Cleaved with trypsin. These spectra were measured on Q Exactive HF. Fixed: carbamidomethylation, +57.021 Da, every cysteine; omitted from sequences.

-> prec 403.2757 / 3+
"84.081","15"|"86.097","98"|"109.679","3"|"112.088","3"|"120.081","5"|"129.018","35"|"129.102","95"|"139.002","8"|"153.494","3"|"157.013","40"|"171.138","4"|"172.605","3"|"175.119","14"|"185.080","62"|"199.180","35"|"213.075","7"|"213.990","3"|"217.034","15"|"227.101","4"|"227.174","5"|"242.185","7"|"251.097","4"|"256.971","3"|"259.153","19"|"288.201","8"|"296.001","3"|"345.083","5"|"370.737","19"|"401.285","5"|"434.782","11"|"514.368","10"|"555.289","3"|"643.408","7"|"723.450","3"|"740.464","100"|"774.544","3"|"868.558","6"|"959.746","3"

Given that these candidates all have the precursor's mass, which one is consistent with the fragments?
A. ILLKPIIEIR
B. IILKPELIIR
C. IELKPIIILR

Answer: B (IILKPELIIR).

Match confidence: 99%
Ions assigned: [(84.08, "imm. K-NH3"), (86.10, "imm. L/I"), (112.09, "imm. R-NH3"), (175.12, "y1"), (199.18, "a2"), (227.10, "int(PE)"), (227.17, "b2"), (242.19, "int(LK)"), (288.20, "y2"), (370.74, "y6++"), (401.29, "y3"), (434.78, "y7++"), (514.37, "y4"), (643.41, "y5"), (740.46, "y6"), (868.56, "y7")]